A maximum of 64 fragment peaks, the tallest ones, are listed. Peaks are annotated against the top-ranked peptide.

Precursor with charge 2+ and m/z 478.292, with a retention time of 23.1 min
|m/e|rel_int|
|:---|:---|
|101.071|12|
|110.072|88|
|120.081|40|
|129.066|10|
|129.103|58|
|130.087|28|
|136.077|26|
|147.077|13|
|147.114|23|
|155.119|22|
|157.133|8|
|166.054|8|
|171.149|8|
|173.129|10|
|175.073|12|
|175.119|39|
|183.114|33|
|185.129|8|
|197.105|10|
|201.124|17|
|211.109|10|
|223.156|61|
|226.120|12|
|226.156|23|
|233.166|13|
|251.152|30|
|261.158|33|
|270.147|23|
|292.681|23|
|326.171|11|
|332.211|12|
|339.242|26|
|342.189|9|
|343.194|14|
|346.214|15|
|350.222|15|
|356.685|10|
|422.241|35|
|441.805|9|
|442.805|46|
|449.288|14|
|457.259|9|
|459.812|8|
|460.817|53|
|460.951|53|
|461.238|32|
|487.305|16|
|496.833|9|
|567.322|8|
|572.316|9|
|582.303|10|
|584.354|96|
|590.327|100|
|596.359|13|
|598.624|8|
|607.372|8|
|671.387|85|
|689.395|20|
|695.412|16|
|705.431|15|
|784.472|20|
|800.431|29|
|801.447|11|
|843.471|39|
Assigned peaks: y1 +K (147.114); y2 +N (261.158); y6 (705.431); b2 +HI (251.152); b3 +V (350.222); b4 +V (449.288); b5 +F (596.359); y1-H2O (129.103); y1-NH3 (130.087); b3-H2O (332.211); a2 (223.156); int(VVF) (346.214); imm. H (110.072); imm. F (120.081)
Peptide call: HIVVFVNK
Est. probability: 0.80

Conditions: The sample comes from Saccharomyces cerevisiae. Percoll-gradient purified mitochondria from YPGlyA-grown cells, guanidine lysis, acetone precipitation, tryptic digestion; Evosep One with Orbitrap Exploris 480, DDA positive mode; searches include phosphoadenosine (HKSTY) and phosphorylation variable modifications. Sample conditions: material: mitochondria; genotype: wild type; method: Orbitrap Exploris 480, DDA positive mode. Proteins were proteolysed with trypsin. The fragmentation method was HCD.